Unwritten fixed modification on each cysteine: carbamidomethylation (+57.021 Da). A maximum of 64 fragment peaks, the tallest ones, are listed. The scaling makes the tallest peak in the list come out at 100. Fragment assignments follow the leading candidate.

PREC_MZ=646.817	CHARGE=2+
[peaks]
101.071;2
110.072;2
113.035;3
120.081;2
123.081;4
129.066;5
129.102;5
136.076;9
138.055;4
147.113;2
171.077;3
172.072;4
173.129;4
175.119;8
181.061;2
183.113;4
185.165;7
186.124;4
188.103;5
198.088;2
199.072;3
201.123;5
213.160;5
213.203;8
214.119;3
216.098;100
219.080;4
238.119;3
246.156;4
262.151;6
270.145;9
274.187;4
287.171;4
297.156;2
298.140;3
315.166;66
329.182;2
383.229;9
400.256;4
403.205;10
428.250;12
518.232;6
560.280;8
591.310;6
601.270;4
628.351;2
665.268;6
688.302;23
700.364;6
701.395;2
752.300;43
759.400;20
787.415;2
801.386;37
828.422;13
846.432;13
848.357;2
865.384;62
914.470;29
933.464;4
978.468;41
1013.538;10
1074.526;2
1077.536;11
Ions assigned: y1 at 175.119; y3 at 403.205; y4 at 518.232; y5 at 665.268; y6 at 752.300; y7 at 865.384; y8 at 978.468; y9 at 1077.536; b2 at 216.098; b3 at 315.166; b4 at 428.250; y5-CH4SO at 601.270; y6-CH4SO at 688.302; y7-CH4SO at 801.386; y7-NH3 at 848.357; y8-CH4SO at 914.470; y9-CH4SO at 1013.538; b2-H2O at 198.088; b2-NH3 at 199.072; b3-H2O at 297.156; b3-NH3 at 298.140; a2 at 188.103; a3 at 287.171; a4 at 400.256; int(LS-CO) at 173.129; int(LS-H2O) at 183.113; int(VI-CO) at 185.165; int(NV-CO) at 186.124; int(LS) at 201.123; int(VI) at 213.160; int(NV) at 214.119
Peptide: TNVILSM(+15.99)DNNR (confidence 0.99)
Calculated mass: 1291.6190 Da
Matched intensity: 75%
Bonds covered: 8 of 10
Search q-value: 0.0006
Protein match: Keratin, type II cytoskeletal 1 (KRT1, P04264)
Precursor neutral mass: 1291.619 Da
Residues whose order the peaks leave open: T1-N2

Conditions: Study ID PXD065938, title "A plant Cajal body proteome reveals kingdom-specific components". Sample organism: Nicotiana benthamiana. The sample: material: leaf; extract: streptavidin-enriched biotinylated proteins; treatment: biotin labelling; method: Q Exactive HF, top7; pooled peak list. The proteins had been digested by trypsin. These are deconvoluted peaks, so an ion of higher charge, the precursor included, can appear at its 1+ m/z.